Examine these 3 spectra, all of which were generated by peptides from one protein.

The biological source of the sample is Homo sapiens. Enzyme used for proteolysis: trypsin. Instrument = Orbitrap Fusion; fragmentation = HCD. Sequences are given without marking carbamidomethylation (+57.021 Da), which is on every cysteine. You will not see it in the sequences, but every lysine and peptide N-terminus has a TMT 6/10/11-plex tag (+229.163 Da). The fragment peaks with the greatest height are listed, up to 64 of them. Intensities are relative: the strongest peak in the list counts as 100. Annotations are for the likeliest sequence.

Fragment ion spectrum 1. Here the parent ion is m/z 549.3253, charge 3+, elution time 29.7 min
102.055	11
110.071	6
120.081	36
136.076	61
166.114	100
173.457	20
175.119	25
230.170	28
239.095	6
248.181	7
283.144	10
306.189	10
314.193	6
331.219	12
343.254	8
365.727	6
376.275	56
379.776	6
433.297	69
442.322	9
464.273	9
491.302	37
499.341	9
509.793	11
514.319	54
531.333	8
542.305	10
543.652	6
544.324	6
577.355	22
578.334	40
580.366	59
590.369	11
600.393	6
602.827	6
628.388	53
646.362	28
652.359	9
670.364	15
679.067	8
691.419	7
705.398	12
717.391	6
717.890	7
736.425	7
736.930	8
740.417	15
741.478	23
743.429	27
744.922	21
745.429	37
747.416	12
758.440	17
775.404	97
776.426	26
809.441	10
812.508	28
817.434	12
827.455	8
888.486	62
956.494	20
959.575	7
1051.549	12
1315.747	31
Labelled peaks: {"175.119": "y1", "331.219": "y2", "166.114": "y2++", "509.793": "y8++", "602.827": "y10++", "652.359": "y11++", "343.254": "b1", "442.322": "b2", "499.341": "b3", "628.388": "b4", "741.478": "b5", "812.508": "b6", "959.575": "b7", "1315.747": "b10", "736.425": "b11++", "314.193": "y2-NH3", "542.305": "y4-NH3", "670.364": "y5-NH3", "817.434": "y6-NH3", "600.393": "a4", "543.652": "p-NH3+++", "102.055": "immonium E", "120.081": "immonium F", "230.170": "tag ion", "736.930": "b11++ isotope"}
Leading candidate: LVGEIAFQLDRR
Reliability: very high

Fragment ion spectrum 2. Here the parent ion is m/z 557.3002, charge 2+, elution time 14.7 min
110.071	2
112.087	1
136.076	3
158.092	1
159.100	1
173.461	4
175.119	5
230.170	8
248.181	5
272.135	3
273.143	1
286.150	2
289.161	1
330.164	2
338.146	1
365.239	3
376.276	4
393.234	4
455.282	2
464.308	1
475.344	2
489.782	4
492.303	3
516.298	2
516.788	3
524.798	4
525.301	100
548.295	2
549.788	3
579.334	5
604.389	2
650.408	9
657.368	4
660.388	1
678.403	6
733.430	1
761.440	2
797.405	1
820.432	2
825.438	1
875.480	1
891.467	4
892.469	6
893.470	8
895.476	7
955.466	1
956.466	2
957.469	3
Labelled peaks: {"175.119": "y1", "289.161": "y2", "393.234": "b1", "492.303": "b2", "579.334": "b3", "678.403": "b4", "825.438": "b5", "158.092": "y1-NH3", "272.135": "y2-NH3", "657.368": "y6-CH4SO", "660.388": "b4-H2O", "761.440": "b5-CH4SO", "875.480": "b6-CH4SO", "365.239": "a1", "464.308": "a2", "650.408": "a4", "525.301": "p-CH4SO++", "548.295": "p-H2O++", "112.087": "immonium R-NH3", "136.076": "immonium Y", "230.170": "tag ion"}
Leading candidate: YVSVM[Oxidation]NR
Reliability: very high

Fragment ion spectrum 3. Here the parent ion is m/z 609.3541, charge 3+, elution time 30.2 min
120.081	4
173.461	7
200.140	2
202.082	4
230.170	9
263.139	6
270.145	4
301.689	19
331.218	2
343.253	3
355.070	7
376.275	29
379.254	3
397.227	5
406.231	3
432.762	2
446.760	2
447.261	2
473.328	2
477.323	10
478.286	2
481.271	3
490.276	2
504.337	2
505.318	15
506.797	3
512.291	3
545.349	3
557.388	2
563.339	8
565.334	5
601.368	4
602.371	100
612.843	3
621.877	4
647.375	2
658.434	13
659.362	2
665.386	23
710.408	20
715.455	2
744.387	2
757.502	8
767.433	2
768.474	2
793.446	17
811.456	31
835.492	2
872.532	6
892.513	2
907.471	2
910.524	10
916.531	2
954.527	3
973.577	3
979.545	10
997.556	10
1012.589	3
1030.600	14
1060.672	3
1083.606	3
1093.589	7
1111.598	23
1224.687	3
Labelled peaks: {"376.275": "y1", "505.318": "y2", "602.371": "y3", "301.689": "y3++", "715.455": "y4", "916.531": "y6", "343.253": "b1", "563.339": "b3", "710.408": "b4", "811.456": "b5", "910.524": "b6", "997.556": "b7", "1111.598": "b8", "1224.687": "b9", "793.446": "b5-H2O", "892.513": "b6-H2O", "979.545": "b7-H2O", "1093.589": "b8-H2O", "1083.606": "a8", "202.082": "internal SN", "120.081": "immonium F", "230.170": "tag ion"}
Leading candidate: LYGFTVSNIPEK
Reliability: very high

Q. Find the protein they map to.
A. Speriolin (SPATC1, Q76KD6).

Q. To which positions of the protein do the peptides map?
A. LVGEIAFQLDRR (445-456), LYGFTVSNIPEK (468-479), YVSVMNR (504-510).

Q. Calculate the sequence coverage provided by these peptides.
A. Of the 591 residues in the protein, the peptides cover 31, or 5%.